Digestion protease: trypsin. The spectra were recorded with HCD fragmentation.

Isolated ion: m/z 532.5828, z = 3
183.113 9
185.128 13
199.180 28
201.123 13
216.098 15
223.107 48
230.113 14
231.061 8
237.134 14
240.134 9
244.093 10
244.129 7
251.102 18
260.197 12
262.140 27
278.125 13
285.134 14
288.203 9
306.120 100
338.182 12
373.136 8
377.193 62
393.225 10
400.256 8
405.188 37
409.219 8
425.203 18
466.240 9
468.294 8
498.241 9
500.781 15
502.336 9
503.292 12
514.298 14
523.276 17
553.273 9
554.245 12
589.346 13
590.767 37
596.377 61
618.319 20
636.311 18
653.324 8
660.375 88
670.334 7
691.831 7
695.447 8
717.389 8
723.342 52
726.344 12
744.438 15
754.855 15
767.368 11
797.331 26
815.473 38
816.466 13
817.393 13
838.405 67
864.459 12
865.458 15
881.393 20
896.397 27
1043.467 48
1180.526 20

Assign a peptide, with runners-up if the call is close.
SGATVHFVNEEYDK
Match probability: 99%

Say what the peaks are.
216.098 → b(3)+
230.113 → GAT internal
244.129 → y(2)-H2O+
262.140 → y(2)+
338.182 → TVH internal
373.136 → NEE internal
409.219 → ATVH internal
425.203 → y(3)+
553.273 → b(6)+
554.245 → y(4)+
590.767 → y(9)++
726.344 → y(12)++
754.855 → y(13)++
797.331 → y(6)+
896.397 → y(7)+
1043.467 → y(8)+
1180.526 → y(9)+

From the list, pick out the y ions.
y2, y3, y4, y6, y7, y8, y9, y12 and y13.

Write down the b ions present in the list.
b3 and b6.

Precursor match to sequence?
We calculate m/z 532.5827, so the error is +0.1 ppm.

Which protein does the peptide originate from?
Phosphoribosylglycinamide formyltransferase (purN, Q8KFK7), residues 142 to 155.